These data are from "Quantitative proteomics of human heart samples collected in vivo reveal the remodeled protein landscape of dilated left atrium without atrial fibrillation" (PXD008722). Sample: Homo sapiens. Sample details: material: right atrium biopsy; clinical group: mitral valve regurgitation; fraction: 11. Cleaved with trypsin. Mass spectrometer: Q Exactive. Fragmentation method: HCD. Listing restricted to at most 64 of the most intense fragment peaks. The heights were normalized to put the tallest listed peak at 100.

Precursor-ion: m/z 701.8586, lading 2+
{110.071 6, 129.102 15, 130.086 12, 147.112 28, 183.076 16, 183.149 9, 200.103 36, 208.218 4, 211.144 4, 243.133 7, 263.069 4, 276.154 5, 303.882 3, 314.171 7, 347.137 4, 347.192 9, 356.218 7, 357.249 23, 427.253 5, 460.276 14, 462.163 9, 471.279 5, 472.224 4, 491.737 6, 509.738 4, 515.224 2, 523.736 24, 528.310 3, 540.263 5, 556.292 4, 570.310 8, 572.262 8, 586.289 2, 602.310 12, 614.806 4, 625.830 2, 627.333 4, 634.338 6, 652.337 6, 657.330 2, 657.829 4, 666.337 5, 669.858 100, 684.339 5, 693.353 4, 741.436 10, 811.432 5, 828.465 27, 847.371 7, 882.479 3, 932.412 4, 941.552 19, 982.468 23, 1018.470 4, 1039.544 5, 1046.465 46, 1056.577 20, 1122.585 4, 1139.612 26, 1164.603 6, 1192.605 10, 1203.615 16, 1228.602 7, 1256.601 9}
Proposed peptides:
1. AQM[Oxidation]DLSGRGNPIK (99%)
Chemical formula: C57H99N19O20S
Monoisotopic mass: 1401.7034 Da
Mass error: -0.6 ppm
Matched intensity: 80%
Source protein: Coagulation factor XIII A chain (F13A1, P00488)
Protein positions: 246-258
Organism: Homo sapiens
Observed mass: 1401.703 Da
What each peak is: p-CH4SO 2+ (669.86), b(10) (1046.47), b(2) (200.10), y(1) (147.11), y(8) (828.47), y(11)-CH4SO (1139.61), b(10) 2+ (523.74), y(3) (357.25), b(10)-CH4SO (982.47), y(10) (1056.58), y(9) (941.55), y(11) (1203.62), b(2)-NH3 (183.08), y(1)-H2O (129.10), y(1)-NH3 (130.09), y(11) 2+ (602.31), b(12)-CH4SO (1192.61), y(7) (741.44), int PI-CO (183.15), b(12) (1256.60), b(4) (462.16), y(11)-CH4SO 2+ (570.31), b(11) 2+ (572.26), a(12) (1228.60), y(12)-CH4SO 2+ (634.34), y(10)-NH3 (1039.54), y(12) 2+ (666.34), y(8)-NH3 (811.43), y(9) 2+ (471.28), int M[Oxidation]D (263.07), a(10) (1018.47), b(3) (347.14), y(12)-NH3 2+ (657.83), int PI (211.14), y(5) (528.31), y(12)-H2O 2+ (657.33), b(10)-NH3 2+ (515.22)